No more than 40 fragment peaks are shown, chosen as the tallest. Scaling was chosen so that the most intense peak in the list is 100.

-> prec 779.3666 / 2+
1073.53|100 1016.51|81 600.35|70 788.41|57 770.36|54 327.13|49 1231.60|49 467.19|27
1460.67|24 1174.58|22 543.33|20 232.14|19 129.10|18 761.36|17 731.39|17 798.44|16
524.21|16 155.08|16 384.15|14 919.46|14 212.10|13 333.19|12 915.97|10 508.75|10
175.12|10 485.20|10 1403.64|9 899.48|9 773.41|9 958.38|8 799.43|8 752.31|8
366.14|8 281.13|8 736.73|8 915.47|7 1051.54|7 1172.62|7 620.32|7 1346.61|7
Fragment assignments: 1073.53 -> y11 | 1016.51 -> y10 | 600.35 -> y6 | 788.41 -> y8 | 770.36 -> parent-H2O 2+ | 327.13 -> b4 | 1231.60 -> y13 | 467.19 -> b6-H2O | 1460.67 -> y16 | 1174.58 -> y12 | 543.33 -> y5 | 232.14 -> y2 | 731.39 -> y7 | 524.21 -> b7-H2O | 155.08 -> b2 | 384.15 -> b5 | 919.46 -> y9 | 212.10 -> b3 | 333.19 -> y3 | 508.75 -> y10 2+ | 175.12 -> y1 | 485.20 -> b6 | 1403.64 -> y15 | 958.38 -> b11 | 752.31 -> b9-H2O | 366.14 -> b5-H2O | 1346.61 -> y14
First choice: PGGDGTGPMGMGPLTGR (confidence 99%)
Elemental formula: C63H104N20O22S2
Calculated mass: 1556.7075 Da
Share of listed intensity explained: 85%
Backbone bonds with an ion: 15 of 16
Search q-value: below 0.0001
Neutral mass: 1556.719 Da

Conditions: Sampled organism(s): Acididesulfobacillus acetoxydans. The sample: strain: DSM 29876; material: cells; medium: anoxic basal medium with glycerol and yeast extract; time: mid-exponential phase; treatment: sulfate as electron acceptor (20 mM sulfate). The proteins underwent trypsin digestion. The measurements used Orbitrap Exploris 480 as the mass spectrometer and HCD for fragmentation.